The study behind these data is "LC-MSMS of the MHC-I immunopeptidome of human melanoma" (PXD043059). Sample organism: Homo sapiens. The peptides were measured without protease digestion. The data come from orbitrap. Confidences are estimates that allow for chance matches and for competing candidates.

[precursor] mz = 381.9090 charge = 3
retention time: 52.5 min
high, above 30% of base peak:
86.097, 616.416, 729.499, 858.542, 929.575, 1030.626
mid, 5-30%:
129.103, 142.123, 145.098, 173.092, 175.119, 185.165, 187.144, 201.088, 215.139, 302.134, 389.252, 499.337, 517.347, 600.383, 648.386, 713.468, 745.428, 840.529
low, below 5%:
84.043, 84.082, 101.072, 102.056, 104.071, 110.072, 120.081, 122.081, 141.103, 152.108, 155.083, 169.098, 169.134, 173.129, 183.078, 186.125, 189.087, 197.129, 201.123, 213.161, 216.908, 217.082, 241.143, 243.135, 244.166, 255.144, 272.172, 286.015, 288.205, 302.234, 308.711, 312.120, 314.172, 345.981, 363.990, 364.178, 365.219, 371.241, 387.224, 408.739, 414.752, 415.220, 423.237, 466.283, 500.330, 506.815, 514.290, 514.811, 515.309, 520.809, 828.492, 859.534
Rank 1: LTAEIVKTIR
Match confidence: almost certain, 99%
Calculated mass: 1142.7023 Da | Precursor mass error: +2.5 ppm | Bonds covered: 9 of 9 | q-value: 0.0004 | Species: Homo sapiens | Neutral mass: 1142.705 Da
Labelled peaks:
175.119	y1
288.205	y2
389.252	y3
517.347	y4
616.416	y5
308.711	y5^2
729.499	y6
858.542	y7
929.575	y8
1030.626	y9
215.139	b2
415.220	b4
371.241	y3-18
186.125	y3-18^2
499.337	y4-18
840.529	y7-18
506.815	y9-18^2
197.129	b2-18
187.144	a2
387.224	a4
145.098	internal TA-28
155.083	internal TA-18
173.092	internal TA
183.078	internal AE-18
185.165	internal IV-28
201.088	internal AE
213.161	internal IV
243.135	internal EI
302.134	internal TAE
314.172	internal AEI
84.043	E-18 immonium
84.082	K-17 immonium
86.097	L/I immonium
102.056	E immonium